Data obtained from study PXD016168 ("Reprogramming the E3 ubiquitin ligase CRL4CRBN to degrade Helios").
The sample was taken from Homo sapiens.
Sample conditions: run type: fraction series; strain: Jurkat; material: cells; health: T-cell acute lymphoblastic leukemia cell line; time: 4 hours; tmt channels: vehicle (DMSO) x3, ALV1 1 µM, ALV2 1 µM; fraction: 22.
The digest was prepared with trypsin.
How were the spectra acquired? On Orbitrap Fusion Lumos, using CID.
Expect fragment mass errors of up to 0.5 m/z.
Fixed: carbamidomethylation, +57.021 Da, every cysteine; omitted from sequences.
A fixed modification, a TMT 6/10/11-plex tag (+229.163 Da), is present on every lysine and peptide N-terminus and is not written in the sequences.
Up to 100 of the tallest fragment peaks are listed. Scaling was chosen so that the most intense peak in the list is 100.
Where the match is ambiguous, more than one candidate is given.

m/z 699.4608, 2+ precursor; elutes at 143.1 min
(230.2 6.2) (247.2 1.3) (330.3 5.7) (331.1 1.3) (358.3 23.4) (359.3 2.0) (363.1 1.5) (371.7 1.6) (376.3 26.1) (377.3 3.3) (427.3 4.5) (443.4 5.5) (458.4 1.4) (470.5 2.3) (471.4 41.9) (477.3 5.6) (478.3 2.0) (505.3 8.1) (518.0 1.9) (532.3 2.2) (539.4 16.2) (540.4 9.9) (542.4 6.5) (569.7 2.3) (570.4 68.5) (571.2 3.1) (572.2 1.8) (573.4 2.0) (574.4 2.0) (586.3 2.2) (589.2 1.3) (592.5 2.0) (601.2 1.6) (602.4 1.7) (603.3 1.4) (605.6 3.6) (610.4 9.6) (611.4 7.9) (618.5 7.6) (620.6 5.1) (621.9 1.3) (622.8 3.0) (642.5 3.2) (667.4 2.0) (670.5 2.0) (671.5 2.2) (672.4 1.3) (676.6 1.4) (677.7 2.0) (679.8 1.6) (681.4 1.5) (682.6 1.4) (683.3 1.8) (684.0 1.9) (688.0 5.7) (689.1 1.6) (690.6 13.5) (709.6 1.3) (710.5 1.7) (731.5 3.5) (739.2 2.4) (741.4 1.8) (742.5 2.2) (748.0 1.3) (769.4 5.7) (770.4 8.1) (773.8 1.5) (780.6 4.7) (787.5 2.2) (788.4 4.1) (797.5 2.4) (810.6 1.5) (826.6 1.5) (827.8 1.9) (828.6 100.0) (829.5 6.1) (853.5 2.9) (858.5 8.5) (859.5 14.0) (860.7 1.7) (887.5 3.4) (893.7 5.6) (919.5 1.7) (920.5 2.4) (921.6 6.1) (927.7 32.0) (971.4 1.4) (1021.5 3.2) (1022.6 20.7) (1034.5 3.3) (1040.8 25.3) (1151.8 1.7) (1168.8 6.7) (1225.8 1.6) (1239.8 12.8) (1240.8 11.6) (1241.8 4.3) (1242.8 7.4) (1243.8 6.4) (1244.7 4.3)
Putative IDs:
1. QIVPLLEK | 99%
Elemental formula: C60[13C]8H118N12[15N]2O16
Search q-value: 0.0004
From protein: tRNA (32-2'-O)-methyltransferase regulator THADA (THADA, Q6YHU6)
Order not fixed by the main ion series: none
Interpreted peaks:
a1	330.3
b1	358.3
y1	376.3
y1+i	377.3
a2	443.4
b2	471.4
y2	505.3
a3	542.4
b3	570.4
b3+i	571.2
y3	618.5
b4	667.4
p-H2O(2+)	690.6
y4	731.5
b5	780.6
y5	828.6
y5+i	829.5
b6	893.7
y6	927.7
b7	1022.6
y7	1040.8